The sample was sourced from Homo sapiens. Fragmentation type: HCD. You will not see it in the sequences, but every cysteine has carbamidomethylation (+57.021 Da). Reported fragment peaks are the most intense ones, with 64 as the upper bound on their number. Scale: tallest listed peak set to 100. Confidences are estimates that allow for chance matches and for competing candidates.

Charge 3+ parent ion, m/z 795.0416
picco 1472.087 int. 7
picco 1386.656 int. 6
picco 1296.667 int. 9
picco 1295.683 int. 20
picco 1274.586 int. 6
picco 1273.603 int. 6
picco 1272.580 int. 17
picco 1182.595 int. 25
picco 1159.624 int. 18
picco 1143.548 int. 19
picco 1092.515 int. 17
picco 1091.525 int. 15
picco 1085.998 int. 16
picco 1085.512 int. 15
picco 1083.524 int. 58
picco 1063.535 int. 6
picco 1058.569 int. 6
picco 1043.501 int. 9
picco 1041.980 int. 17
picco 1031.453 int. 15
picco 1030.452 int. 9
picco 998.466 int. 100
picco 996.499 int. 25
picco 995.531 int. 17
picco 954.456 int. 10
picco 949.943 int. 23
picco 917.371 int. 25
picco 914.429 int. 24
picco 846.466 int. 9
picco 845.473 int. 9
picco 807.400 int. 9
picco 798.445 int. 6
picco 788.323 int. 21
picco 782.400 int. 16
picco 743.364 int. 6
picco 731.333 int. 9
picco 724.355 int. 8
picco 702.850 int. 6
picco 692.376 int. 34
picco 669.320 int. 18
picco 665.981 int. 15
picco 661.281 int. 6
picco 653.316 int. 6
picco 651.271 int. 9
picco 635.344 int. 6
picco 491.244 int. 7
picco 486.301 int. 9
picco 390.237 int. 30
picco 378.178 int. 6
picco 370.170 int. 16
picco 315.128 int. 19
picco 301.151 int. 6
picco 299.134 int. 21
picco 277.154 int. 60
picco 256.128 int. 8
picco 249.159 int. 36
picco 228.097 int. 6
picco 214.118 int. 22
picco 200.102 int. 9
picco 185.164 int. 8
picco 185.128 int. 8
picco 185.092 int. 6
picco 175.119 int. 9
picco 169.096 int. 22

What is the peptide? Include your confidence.
#1 AAASSPAGGGAEALELLEHCGVCR, probability 99%

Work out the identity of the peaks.
b13: 998.466
y7: 917.371
y17^2: 914.429
y18^2: 949.943
b3: 214.118
y6: 788.323
y9: 1143.548
GGAE internal: 315.128
y10: 1272.580
y20^2: 1041.980
b5-H2O: 370.170
y21^2: 1085.512
y5: 651.271
y1: 175.119
y8: 1030.452
SPA internal: 256.128
y4: 491.244
b4: 301.151

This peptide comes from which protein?
Transcription intermediary factor 1-beta (TRIM28, Q13263), residues 46 to 69.

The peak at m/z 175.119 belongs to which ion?
Identity of m/z 175.119: y1 - the last residue (R), charge 1+.